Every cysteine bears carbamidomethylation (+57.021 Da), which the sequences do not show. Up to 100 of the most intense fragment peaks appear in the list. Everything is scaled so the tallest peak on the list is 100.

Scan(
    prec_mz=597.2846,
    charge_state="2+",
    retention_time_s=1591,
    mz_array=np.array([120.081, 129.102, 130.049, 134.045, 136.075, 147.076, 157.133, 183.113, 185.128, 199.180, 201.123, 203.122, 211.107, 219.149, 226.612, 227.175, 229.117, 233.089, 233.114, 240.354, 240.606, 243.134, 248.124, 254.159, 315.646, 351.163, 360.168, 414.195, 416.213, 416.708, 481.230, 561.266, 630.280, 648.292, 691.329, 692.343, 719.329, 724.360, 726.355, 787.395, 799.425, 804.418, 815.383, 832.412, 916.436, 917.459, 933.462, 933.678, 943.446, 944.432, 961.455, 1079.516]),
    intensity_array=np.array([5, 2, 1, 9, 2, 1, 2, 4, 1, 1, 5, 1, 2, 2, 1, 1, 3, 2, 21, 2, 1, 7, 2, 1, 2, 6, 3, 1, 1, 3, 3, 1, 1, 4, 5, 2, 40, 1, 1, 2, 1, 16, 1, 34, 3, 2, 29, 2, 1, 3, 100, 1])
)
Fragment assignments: immonium F (120.081) | y1+ (134.045) | int. AL-CO (157.133) | int. AL (185.128) | int. EV-CO (201.123) | int. EV-H2O (211.107) | int. EV (229.117) | y2+ (233.114) | int. LE (243.134) | b2+ (254.159) | b5-H2O++ (315.646) | b6-H2O++ (351.163) | b6++ (360.168) | b3+ (414.195) | b7++ (416.708) | b8++ (481.230) | b4+ (561.266) | b5-H2O+ (630.280) | b5+ (648.292) | a6+ (691.329) | b6+ (719.329) | a7+ (804.418) | b7-NH3+ (815.383) | b7+ (832.412) | a8+ (933.462) | b8-H2O+ (943.446) | b8-NH3+ (944.432) | b8+ (961.455)
What it could be: {"RPCFSALEVD": "99%"}
Modified residues: only the fixed ones | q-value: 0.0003 | Protein match: Albumin (ALB, P02768) | Position in protein: 509-518 | Organism: Homo sapiens | Peptide ends: one end was not made by the enzyme | Order not fixed by the main ion series: R1-P2

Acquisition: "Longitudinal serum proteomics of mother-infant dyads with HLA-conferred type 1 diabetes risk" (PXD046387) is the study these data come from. The biological source of the sample is Homo sapiens. Conditions of this sample: material: cord blood serum; clinical group: HLA-conferred type 1 diabetes risk; time: birth. Peptides were generated by digestion with trypsin. The mass spectrometer used was Q Exactive HF, with HCD as the fragmentation method.